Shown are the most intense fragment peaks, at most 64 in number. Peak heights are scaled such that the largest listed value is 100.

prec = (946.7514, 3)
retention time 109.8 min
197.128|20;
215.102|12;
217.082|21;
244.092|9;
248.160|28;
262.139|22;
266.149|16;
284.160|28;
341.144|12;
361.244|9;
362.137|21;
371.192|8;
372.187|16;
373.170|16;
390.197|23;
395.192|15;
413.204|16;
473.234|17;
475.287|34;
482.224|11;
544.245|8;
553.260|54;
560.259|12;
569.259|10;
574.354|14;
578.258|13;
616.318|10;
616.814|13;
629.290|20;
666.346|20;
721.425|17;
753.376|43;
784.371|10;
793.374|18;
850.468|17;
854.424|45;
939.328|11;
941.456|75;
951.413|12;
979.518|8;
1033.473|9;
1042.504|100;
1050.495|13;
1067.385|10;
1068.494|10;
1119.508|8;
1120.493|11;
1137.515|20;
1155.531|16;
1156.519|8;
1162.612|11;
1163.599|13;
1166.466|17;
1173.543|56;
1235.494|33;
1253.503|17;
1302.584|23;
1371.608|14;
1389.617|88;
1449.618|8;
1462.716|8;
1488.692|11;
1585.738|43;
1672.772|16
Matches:
1. SEKQSS(ph)PDQVSPVSEMTSTSLYQDK, probable, 90%
2. SEKQS(ph)SPDQVSPVSEMTSTSLYQDK, unlikely, 5%
Chemical formula: C114H185N30O50PS | Mass error: +0.3 ppm | Explained intensity: 74% | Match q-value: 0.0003
Fragment assignments for the leading candidate:
PV internal	197.13
b2+	217.08
DQ internal	244.09
y2+	262.14
VSP-H2O internal	266.15
VSP internal	284.16
PDQ internal	341.14
EMT internal	362.14
SPVS internal	371.19
y3-H2O+	372.19
y3-NH3+	373.17
y3+	390.20
PVSE internal	413.20
b4+	473.23
PVSEM internal	544.25
y4+	553.26
b6-H3PO4+	629.29
y5+	666.35
y6+	753.38
b15-H3PO4++	784.37
y14++	793.37
y7+	854.42
y8+	941.46
y9+	1042.50
b10-H3PO4+	1068.49
b11-H3PO4+	1155.53
y10-NH3+	1156.52
b10+	1166.47
y10+	1173.54
b11-H2O+	1235.49
b11+	1253.50
y11+	1302.58
y12-H2O+	1371.61
y12+	1389.62
b13+	1449.62
y13+	1488.69
y14+	1585.74
y15+	1672.77

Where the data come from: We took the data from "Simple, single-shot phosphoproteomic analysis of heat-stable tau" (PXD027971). Species in the dataset: Macaca mulatta and Rattus norvegicus. Sample conditions: material: dorsolateral prefrontal cortex; time: 19.5 years of age; age group: aged, low tau phosphorylation; extract: heat-stable fraction, TiO2 phosphopeptide enrichment. The peptides come from proteins digested with trypsin. Acquired on Q Exactive.